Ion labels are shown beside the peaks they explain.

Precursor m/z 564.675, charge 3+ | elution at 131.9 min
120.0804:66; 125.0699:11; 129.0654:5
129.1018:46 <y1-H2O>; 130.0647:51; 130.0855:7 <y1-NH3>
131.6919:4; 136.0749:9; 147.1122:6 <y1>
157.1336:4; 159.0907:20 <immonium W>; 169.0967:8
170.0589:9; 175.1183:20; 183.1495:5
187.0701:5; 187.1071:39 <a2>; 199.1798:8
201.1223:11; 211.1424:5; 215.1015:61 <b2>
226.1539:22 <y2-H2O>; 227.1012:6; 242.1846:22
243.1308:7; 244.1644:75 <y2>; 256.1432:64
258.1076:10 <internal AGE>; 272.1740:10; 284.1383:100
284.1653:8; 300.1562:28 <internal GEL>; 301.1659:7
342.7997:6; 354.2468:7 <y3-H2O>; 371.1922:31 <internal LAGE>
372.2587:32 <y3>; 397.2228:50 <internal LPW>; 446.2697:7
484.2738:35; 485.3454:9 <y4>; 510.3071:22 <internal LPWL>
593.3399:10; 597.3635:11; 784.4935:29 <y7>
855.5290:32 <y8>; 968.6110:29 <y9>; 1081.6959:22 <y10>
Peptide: VDLPWLLAGELIKPK (confident)
Modifications: none
Molecular formula: C82H134N18O20
Matched intensity: 53%
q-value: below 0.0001
Order taken from the database: V1-D2, L3-W5, G9-L11

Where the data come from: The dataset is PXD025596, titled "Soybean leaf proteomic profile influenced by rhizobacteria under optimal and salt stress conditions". Source species: Glycine max. Sample details: material: leaf; setting: growth chamber, vermiculite; time: 28 days after planting. Enzyme: trypsin. The instrument was Q Exactive HF.